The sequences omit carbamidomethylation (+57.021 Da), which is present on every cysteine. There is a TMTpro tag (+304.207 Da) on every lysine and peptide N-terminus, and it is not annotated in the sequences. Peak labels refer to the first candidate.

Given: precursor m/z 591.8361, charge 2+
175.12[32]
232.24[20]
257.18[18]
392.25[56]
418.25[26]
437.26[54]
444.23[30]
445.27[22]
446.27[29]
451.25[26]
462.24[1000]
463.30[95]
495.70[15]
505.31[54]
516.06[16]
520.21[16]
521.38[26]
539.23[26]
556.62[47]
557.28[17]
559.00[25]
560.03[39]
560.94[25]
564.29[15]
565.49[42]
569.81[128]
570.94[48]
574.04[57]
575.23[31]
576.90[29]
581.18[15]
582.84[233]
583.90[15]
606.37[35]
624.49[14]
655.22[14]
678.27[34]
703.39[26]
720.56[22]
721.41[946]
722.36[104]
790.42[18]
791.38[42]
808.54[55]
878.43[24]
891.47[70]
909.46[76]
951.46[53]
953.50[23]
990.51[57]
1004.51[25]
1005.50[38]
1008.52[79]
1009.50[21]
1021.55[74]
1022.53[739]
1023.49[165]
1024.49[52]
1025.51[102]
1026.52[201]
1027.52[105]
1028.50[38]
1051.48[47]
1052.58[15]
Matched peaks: 175.12 -> y1, 392.25 -> b1, 444.23 -> y4-18, 462.24 -> y4, 463.30 -> y4 isotope, 505.31 -> b2, 582.84 -> prec-18(2+), 606.37 -> b3, 678.27 -> y6, 703.39 -> b4-18, 721.41 -> b4, 722.36 -> b4 isotope, 790.42 -> b5-18, 791.38 -> y7, 808.54 -> b5, 891.47 -> b6-18, 909.46 -> b6, 990.51 -> b7-18, 1008.52 -> b7, 1009.50 -> b7 isotope
Putative IDs:
* SITDSTVR	99%
PTMs: only the fixed ones; Chemical formula: C43[13C]7H88N12[15N]2O18; Calculated mass: 1181.6577 Da; Precursor mass error: -0.0 ppm; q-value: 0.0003; Protein match: DBH-like monooxygenase protein 1 (MOXD1, Q6UVY6); Residues: 135-142; Species: Homo sapiens; Order taken from the database: none

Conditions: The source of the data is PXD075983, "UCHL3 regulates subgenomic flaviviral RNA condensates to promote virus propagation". The specimen is from Homo sapiens. Experimental condition: strain: HEK293; material: streptavidin pulldown of cell lysate; extract: biotinylated proteins (BASU proximity labelling, streptavidin enrichment); mixed conditions: ZIKV sfRNA-BoxB or control RNA motif, Zika virus or mock infection. Proteins were subjected to digestion with trypsin. How were the spectra acquired? On Q Exactive HF, using CID. Low-resolution MS/MS; allow 0.5 m/z on fragment masses.